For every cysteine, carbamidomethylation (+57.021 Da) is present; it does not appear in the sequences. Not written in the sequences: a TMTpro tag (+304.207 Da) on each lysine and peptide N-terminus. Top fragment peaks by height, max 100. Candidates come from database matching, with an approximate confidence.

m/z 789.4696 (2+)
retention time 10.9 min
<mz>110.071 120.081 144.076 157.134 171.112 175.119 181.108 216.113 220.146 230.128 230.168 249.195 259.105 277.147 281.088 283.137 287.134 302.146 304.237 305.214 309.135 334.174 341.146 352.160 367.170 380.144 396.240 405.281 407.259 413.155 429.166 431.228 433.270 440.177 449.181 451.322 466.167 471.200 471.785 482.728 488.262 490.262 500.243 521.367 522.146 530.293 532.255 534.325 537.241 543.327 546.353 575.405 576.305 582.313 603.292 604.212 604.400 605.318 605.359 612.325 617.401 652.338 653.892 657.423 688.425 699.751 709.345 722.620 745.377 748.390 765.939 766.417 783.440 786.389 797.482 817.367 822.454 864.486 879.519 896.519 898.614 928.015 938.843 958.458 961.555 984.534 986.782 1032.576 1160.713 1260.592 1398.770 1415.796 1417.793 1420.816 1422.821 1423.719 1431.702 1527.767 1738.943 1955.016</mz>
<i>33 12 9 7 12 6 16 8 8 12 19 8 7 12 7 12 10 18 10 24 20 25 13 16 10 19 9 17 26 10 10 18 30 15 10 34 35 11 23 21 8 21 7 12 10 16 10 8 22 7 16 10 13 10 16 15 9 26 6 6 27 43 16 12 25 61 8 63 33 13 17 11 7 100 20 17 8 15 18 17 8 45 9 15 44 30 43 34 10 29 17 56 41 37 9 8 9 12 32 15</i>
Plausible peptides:
1) QLAPVLGYLGSR (0.90)
Modified residues: only the fixed ones
Molecular formula: C66[13C]7H121N17[15N]2O19
Matched intensity: 15%
Bonds covered: 6 of 11
Peak identities:
| m/z | ion |
|---|---|
| 175.12 | y1 |
| 302.15 | y3-NH3 |
| 305.21 | tag ion |
| 405.28 | a1 |
| 433.27 | b1 |
| 546.35 | b2 |
| 617.40 | b3 |
| 652.34 | y6 |
| 748.39 | y7-NH3 |
| 864.49 | y8 |
| 961.56 | y9 |
| 1032.58 | y10 |

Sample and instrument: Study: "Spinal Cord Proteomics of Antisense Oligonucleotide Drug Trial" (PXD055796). Organism of origin: Homo sapiens. Sample conditions: run type: fraction series; material: spinal cord tissue; extract: high-pH reversed-phase peptide fraction; fraction: 28. Proteins were digested with trypsin. MS/MS on Orbitrap Astral, fragmentation by HCD.